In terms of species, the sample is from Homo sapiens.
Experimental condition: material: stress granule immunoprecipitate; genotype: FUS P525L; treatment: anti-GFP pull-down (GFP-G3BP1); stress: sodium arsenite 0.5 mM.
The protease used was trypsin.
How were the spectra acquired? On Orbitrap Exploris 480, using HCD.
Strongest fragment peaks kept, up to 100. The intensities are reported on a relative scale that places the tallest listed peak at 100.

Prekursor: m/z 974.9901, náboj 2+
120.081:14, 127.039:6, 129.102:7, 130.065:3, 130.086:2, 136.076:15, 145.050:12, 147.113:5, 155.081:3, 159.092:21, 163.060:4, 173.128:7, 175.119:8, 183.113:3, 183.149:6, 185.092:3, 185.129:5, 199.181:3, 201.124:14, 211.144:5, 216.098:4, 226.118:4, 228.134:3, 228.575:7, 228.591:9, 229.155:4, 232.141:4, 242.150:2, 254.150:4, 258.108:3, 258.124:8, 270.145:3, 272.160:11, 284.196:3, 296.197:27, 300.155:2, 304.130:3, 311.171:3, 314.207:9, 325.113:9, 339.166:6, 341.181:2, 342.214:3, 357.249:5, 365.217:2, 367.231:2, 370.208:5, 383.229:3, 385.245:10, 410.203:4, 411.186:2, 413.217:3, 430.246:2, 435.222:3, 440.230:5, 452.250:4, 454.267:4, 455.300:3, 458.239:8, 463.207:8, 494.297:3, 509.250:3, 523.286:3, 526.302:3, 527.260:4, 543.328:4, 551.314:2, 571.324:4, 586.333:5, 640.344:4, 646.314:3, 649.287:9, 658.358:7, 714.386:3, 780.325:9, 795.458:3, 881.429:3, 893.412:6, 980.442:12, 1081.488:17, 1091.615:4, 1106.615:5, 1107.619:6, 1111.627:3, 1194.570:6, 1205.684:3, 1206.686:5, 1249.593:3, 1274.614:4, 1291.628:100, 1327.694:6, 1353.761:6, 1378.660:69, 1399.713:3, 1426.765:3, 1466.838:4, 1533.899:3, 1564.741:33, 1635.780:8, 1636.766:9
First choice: ISLAWSPITSLMWAC(cam)GR [99%]
Modifications: carbamidomethylation on C15; Chemical formula: C88H137N23O23S2; Precursor error: -2.2 ppm; Matched intensity: 62%; Bonds covered: 14 of 16; Protein: GATOR2 complex protein MIOS (MIOS, Q9NXC5); Protein positions: 356-372; Protein's organism: Homo sapiens; Residues whose order the peaks leave open: I1-S2, A14-C15
Fragment ions: y1 (175.119), y2 (232.141), y4 (463.207), y5 (649.287), y6 (780.325), y7 (893.412), y8 (980.442), y9 (1081.488), y10 (1194.570), y11 (1291.628), y11^2+ (646.314), y12 (1378.660), y13 (1564.741), y14 (1635.780), b2 (201.124), b3 (314.207), b4 (385.245), b5 (571.324), b6 (658.358), y11-NH3 (1274.614), b2-H2O (183.113), b3-H2O (296.197), b4-H2O (367.231), b6-H2O (640.344), a2 (173.128), a4 (357.249), a5 (543.328), int PI-CO (183.149), int SP (185.092), int LA (185.129), int PI (211.144), int SLA-H2O (254.150), int AW (258.124), int SLA (272.160), int SLAW (458.239), Imm-W (159.092)